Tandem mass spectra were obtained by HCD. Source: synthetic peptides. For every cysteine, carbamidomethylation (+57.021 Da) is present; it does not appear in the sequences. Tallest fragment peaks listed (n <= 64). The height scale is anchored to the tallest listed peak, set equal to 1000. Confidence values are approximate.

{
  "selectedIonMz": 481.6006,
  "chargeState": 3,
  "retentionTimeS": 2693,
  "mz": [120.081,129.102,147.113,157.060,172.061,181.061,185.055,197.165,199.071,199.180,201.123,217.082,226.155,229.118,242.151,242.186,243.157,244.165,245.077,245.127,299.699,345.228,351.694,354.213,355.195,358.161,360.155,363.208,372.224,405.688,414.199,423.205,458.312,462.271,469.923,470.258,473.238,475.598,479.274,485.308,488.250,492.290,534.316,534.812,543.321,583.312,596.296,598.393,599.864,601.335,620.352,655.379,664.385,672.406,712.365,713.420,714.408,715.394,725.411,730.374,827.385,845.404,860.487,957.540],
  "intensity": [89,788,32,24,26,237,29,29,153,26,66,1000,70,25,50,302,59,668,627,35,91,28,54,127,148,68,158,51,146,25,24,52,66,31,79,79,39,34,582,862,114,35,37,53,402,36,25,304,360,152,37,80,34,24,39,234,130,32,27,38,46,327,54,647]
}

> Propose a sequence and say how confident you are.
1. DELKPFDILQPK (very strong, 99%)

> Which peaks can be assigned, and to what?
120.081 imm. F; 129.102 y1-H2O+; 147.113 y1+; 201.123 DI-CO internal; 217.082 a2+; 226.155 y2-H2O+; 229.118 DI internal; 242.151 LQ internal; 242.186 LK internal; 243.157 y4++; 244.165 y2+; 245.077 b2+; 245.127 PF internal; 299.699 y5++; 354.213 y3-H2O+; 355.195 y3-NH3+; 358.161 b3+; 360.155 PFD internal; 372.224 y3+; 414.199 b7-H2O++; 423.205 b7++; 470.258 DILQ internal; 473.238 PFDI internal; 475.598 precursor-H2O+++; 479.274 y8++; 485.308 y4+; 488.250 KPFD internal; 534.316 y9-H2O++; 534.812 y9-NH3++; 543.321 y9++; 583.312 b5+; 598.393 y5+; 599.864 y10++; 655.379 y11-H2O++; 664.385 y11++; 712.365 b6-H2O+; 713.420 y6+; 730.374 b6+; 845.404 b7+; 860.487 y7+; 957.540 y8+

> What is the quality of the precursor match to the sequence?
Taking 481.6012 as the calculated m/z, the error equals -1.2 ppm.

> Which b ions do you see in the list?
b2, b3, b5, b6 and b7.

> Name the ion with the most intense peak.
m/z 217.082 = a2+; the first 2 residues (DE), charge 1+, minus CO.

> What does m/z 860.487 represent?
m/z 860.487 is y7+: the last 7 residues (FDILQPK), charge 1+.